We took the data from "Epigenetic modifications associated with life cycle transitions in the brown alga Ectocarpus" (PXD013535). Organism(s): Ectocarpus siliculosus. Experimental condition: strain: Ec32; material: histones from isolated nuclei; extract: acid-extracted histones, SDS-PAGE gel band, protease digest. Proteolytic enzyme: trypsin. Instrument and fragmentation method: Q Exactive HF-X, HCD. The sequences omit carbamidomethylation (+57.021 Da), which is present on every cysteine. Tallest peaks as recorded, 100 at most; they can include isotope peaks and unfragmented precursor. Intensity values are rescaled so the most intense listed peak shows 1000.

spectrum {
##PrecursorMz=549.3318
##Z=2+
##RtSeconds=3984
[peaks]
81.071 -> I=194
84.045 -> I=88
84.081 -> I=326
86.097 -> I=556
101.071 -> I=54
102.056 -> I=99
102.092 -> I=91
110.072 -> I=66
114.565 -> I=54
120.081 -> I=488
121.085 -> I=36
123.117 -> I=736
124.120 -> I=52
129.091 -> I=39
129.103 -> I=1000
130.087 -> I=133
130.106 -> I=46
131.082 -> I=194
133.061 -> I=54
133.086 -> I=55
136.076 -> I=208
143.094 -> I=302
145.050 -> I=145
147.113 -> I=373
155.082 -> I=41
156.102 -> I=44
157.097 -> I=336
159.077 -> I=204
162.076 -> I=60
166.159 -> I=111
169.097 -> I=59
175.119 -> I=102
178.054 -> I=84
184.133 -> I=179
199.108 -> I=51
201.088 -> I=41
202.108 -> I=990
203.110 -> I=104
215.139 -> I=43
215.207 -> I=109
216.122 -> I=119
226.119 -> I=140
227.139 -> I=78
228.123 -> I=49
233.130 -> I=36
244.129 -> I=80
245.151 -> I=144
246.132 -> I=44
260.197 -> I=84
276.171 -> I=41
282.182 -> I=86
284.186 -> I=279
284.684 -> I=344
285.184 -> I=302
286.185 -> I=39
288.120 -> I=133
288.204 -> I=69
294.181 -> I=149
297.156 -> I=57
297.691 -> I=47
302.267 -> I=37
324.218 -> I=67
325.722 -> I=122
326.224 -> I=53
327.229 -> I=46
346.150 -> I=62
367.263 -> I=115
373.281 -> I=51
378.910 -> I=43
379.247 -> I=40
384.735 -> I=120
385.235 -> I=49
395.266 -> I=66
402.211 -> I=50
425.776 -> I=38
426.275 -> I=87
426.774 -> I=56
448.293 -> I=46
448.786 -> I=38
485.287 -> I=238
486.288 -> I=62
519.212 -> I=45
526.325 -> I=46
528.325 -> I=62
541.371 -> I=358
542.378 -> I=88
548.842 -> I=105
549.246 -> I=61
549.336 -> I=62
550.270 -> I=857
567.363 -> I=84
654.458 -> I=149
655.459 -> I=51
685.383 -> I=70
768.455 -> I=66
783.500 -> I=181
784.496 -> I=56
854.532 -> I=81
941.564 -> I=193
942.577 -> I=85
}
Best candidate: GVSAQ[+0.9840]LPALLK (0.99)
Modified residues: deamidation on Q5 | Explained intensity: 32% | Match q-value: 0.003 | Precursor neutral mass: 1096.649 Da | Order taken from the database: G1-V2, P7-A8
Fragment ions:
m/z 129.103: a2
m/z 86.097: immonium L/I
m/z 147.113: y1
m/z 541.371: y5
m/z 157.097: b2
m/z 84.081: immonium K-17
m/z 941.564: y9
m/z 783.500: y7
m/z 654.458: y6
m/z 226.119: b3-18
m/z 130.087: y1-17
m/z 288.120: SAQ[+0.9840] internal
m/z 542.378: y5 isotope
m/z 282.182: LPA internal
m/z 260.197: y2
m/z 854.532: y8
m/z 244.129: b3
m/z 395.266: LPAL internal
m/z 549.336: precursor^2
m/z 297.156: b4-18
m/z 784.496: y7 isotope
m/z 373.281: y3
m/z 655.459: y6 isotope
m/z 130.106: a2 isotope